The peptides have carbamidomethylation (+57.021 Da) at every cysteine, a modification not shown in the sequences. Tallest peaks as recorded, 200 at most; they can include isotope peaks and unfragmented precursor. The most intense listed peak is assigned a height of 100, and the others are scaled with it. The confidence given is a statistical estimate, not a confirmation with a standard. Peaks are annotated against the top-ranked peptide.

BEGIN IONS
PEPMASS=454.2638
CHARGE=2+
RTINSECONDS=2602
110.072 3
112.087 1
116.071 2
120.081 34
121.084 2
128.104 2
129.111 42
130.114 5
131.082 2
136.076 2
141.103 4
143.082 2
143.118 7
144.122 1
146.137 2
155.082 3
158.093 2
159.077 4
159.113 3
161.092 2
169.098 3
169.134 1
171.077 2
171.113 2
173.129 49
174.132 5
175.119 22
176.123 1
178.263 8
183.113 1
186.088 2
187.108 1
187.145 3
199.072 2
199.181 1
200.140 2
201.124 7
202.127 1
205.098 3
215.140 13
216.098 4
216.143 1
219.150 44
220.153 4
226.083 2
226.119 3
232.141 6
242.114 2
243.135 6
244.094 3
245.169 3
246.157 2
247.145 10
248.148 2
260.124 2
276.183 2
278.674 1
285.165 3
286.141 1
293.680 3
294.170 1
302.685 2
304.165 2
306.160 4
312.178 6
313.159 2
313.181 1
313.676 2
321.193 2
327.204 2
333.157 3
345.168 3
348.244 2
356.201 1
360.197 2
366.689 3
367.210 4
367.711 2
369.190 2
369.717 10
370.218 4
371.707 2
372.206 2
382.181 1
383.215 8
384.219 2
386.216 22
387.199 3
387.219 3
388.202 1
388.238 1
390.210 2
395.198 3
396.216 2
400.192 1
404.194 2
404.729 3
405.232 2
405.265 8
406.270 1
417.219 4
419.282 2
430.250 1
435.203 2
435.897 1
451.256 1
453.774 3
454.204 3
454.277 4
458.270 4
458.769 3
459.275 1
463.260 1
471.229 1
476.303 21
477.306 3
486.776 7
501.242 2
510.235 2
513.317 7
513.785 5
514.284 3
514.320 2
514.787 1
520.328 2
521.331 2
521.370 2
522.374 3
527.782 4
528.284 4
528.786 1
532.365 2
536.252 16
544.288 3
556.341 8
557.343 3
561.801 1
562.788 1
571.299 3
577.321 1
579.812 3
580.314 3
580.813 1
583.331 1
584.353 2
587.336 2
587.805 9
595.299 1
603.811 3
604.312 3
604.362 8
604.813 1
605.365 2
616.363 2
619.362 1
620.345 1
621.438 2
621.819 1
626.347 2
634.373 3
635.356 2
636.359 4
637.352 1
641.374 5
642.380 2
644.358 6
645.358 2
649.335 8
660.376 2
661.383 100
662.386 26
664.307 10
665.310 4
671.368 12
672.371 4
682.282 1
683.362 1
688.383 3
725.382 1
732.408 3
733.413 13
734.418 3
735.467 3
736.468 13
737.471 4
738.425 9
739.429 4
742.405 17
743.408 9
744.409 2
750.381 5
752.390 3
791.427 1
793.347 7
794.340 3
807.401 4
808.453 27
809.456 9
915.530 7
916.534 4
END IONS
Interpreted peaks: [(661.383, "y6"), (219.150, "a2"), (120.081, "immonium F"), (662.386, "y6 13C"), (175.119, "y1"), (733.413, "b7"), (247.145, "b2"), (604.362, "y5"), (644.358, "y6-17"), (220.153, "a2 13C"), (306.160, "y2"), (367.210, "b7(2+)"), (734.418, "b7 13C"), (158.093, "y1-17"), (605.365, "y5 13C"), (587.336, "y5-17"), (121.084, "immonium F 13C"), (367.711, "b7(2+) 13C"), (584.353, "b6-18"), (645.358, "y6-17 13C"), (304.165, "b3"), (248.148, "b2 13C"), (302.685, "y5(2+)"), (294.170, "y5-17(2+)"), (176.123, "y1 13C"), (430.250, "int KLGM"), (112.087, "immonium R-17")]
Candidates:
1) FVGKLGMR (0.70)
2) VFGKLGMR (0.05)
Precursor neutral mass: 906.513 Da
Probable second peptide in the scan: TGTITEMR, charge 2, m/z 454.73; its peaks: b2 159.077, b3 260.124, y3 435.203, y4 536.252, y5 649.335, y6 750.381, y7 807.401

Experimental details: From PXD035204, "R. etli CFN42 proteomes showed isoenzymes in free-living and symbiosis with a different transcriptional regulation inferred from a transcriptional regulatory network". Species sampled: Rhizobium etli CFN 42. The sample: strain: CFN42; material: free-living cells; setting: free-living culture; time: 6 h growth; medium: minimal medium with ammonium chloride and succinate. Enzyme: trypsin. Measured on LTQ (HCD).